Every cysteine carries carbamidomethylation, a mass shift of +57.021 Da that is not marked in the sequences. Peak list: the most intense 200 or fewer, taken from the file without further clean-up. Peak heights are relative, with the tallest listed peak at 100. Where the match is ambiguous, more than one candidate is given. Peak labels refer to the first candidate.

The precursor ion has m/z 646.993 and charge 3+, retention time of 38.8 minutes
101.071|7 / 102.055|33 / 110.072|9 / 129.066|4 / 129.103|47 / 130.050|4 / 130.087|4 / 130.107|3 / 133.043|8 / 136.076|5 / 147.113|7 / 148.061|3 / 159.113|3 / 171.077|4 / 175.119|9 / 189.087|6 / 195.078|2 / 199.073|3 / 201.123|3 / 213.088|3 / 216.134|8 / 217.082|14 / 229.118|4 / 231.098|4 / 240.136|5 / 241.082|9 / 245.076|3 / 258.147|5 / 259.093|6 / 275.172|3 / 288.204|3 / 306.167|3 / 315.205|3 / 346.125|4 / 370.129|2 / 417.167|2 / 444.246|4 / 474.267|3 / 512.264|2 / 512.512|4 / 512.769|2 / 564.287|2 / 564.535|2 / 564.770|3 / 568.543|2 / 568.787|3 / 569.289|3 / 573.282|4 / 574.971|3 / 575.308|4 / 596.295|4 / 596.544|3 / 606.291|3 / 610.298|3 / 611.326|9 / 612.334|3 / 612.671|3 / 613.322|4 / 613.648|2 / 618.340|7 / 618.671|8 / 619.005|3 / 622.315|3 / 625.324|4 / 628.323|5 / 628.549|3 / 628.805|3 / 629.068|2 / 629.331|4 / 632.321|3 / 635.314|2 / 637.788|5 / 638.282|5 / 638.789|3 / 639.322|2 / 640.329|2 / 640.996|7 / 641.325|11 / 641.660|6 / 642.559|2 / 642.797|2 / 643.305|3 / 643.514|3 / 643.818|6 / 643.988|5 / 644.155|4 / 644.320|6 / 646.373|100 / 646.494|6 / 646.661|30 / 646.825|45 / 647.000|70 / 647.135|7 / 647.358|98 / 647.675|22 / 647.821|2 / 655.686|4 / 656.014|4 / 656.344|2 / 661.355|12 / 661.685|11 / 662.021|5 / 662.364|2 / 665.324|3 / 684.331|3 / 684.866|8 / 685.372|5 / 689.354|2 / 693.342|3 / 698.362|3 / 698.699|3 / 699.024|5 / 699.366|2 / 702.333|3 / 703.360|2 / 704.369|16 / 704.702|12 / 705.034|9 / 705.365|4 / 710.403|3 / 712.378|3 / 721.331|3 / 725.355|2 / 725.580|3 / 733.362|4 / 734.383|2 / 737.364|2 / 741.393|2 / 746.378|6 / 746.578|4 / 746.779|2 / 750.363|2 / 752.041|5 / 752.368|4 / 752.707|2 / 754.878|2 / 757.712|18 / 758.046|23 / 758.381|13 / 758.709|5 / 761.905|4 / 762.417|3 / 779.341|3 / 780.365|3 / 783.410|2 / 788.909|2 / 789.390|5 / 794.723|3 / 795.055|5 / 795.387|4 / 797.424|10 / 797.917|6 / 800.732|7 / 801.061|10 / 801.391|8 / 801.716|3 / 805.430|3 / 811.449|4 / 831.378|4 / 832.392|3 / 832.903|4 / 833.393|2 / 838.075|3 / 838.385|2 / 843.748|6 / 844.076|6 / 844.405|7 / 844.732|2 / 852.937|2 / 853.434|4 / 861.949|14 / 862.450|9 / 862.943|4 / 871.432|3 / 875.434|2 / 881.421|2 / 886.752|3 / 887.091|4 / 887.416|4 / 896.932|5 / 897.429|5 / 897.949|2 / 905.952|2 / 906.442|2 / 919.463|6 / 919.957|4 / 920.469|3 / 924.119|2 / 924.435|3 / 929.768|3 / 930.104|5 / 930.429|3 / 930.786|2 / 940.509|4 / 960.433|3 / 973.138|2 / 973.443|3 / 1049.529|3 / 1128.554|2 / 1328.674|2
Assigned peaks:
- y1 +K, 147.113
- y2 +Q, 275.172
- y4 +QA, 474.267
- y5 +H, 611.326
- y5^2, 306.167
- y6 +V, 710.403
- y7 +T, 811.449
- y12^2, 712.378
- y13^2 +V, 761.905
- y14^2 +A, 797.424
- y15^2 +E, 861.949
- y15^3, 574.971
- y16^2 +D, 919.463
- b2 +TD, 217.082
- b3 +E, 346.125
- b4 +A, 417.167
- b8, 871.432
- b10^2 +QE, 564.770
- b13^2 +TVH, 733.362
- b15^2 +QA, 832.903
- b16^2 +Q, 896.932
- y1-18, 129.103
- y1-17, 130.087
- y2-17, 258.147
- y11-18^2, 625.324
- y14-17^2, 788.909
- y15-18^2, 852.937
- y15-17^2, 853.434
- b2-18, 199.073
- b11-18^2, 606.291
- a2, 189.087
- parent-18^3, 640.996
- parent-17^3, 641.325
- Q immonium, 101.071
- E immonium, 102.055
- H immonium, 110.072
- y1-18 iso1, 130.107
- y15^3 iso1, 575.308
- y5 iso1, 612.334
- parent-17^3 iso1, 641.660
- y15^2 iso1, 862.450
- b16^2 iso1, 897.429
- y16^2 iso1, 919.957
Interpretation: TDEAVRQAQETVHQAQK (confidence 99%)
Modified residues: none | Monoisotopic mass: 1937.9555 Da | Share of listed intensity explained: 23% | Backbone bonds with an ion: 12 of 16 | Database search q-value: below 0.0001 | Order not shown by the fragments: R6-A8, Q9-E10, Q14-A15

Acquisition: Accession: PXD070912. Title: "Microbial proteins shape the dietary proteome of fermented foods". The sample: material: tempeh; extract: SDS lysate, S-Trap tryptic peptides. Enzyme used for proteolysis: trypsin. Spectra from Orbitrap Exploris 480, fragmentation method HCD.